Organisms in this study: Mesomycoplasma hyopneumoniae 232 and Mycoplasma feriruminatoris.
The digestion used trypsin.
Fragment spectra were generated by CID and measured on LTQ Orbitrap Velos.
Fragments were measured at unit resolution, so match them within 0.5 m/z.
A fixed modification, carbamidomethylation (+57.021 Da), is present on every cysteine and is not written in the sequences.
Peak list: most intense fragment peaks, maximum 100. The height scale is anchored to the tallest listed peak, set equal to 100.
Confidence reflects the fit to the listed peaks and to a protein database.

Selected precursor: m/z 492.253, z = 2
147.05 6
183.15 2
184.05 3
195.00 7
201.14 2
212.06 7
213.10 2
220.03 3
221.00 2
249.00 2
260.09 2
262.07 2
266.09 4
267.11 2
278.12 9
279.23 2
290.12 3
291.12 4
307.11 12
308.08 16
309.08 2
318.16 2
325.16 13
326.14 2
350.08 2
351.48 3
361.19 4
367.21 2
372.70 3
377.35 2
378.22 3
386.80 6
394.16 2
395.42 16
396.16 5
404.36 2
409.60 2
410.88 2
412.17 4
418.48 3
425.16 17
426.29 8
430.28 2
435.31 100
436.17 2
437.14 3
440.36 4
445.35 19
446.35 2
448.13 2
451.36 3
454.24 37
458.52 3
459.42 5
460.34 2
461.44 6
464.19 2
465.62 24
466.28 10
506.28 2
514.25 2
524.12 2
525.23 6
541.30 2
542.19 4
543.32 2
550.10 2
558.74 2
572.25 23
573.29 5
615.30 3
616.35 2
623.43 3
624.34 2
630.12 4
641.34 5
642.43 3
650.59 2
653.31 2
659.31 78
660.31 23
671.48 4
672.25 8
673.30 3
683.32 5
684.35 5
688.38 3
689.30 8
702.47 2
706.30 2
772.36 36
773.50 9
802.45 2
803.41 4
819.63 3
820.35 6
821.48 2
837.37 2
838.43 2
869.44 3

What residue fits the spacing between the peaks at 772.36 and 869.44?
The two peaks differ by 97.08; this matches proline (P), residue mass 97.05.

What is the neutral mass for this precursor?
Using (m/z − 1.00728) × 2, the mass is 982.491 Da.

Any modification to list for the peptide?
None to report.

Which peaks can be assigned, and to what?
{"147.05": "y1", "184.05": "a2", "195.00": "b2-NH3", "212.06": "b2", "278.12": "y2", "307.11": "b3-H2O", "308.08": "b3-NH3", "325.16": "b3", "394.16": "b4-H2O", "412.17": "b4", "425.16": "y3", "435.31": "y7(2+)", "541.30": "b5-H2O", "542.19": "b5-NH3", "543.32": "b5-NH3 iso1", "572.25": "y4", "573.29": "y4 iso1", "641.34": "y5-H2O", "642.43": "y5-H2O iso1", "659.31": "y5", "660.31": "y5 iso1", "688.38": "b6-H2O", "689.30": "b6-NH3", "772.36": "y6", "773.50": "y6 iso1", "820.35": "b7-NH3", "821.48": "b7-NH3 iso1", "837.37": "b7", "869.44": "y7"}

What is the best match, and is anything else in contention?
{"NPLSFFMK": "99%"}

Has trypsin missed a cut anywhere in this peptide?
No missed sites.